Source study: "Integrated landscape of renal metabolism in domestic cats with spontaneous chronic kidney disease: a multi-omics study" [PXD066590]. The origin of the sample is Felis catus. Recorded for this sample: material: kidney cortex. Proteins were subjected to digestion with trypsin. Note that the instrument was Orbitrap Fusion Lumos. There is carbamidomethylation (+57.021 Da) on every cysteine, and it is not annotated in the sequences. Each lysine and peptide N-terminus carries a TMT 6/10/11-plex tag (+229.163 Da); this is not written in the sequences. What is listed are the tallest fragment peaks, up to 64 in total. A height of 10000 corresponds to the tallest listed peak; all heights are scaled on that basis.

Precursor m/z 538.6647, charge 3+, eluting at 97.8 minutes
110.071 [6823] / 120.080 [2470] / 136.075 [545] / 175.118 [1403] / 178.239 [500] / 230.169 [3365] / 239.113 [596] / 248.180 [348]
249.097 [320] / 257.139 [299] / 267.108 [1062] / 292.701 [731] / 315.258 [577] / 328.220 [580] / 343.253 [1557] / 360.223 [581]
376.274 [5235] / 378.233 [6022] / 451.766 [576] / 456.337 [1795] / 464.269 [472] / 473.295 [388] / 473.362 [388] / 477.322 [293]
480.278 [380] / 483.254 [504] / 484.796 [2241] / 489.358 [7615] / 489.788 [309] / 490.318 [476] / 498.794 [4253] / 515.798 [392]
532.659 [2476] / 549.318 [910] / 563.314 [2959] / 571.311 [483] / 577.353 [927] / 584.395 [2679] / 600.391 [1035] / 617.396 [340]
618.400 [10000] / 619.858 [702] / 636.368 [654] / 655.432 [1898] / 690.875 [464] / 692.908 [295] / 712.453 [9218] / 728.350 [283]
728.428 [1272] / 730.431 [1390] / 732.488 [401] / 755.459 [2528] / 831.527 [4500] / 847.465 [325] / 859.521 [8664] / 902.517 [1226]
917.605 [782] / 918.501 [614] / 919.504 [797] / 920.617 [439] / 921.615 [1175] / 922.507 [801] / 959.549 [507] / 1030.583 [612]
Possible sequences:
* LLQAGFHELK 0.99
Molecular formula: C70[13C]8H126N16[15N]2O18; Calculated monoisotopic mass: 1612.9707 Da; Precursor mass error: +1.0 ppm; Backbone bonds with an ion: 9 of 9; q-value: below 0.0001; Protein's organism: Felis catus; Neutral mass: 1612.972 Da
Assignments:
376.27,y1+
489.36,y2+
618.40,y3+
755.46,y4+
378.23,y4++
451.77,y5++
959.55,y6+
480.28,y6++
1030.58,y7+
515.80,y7++
636.37,y9++
343.25,b1+
456.34,b2+
584.40,b3+
655.43,b4+
712.45,b5+
859.52,b6+
498.79,b7++
563.31,b8++
619.86,b9++
600.39,y3-H2O+
571.31,y8-NH3++
489.79,b7-H2O++
315.26,a1+
831.53,a6+
532.66,precursor-H2O+++
239.11,internal HE-CO
249.10,internal HE-H2O
267.11,internal HE
110.07,Imm-H
120.08,Imm-F
230.17,intact tag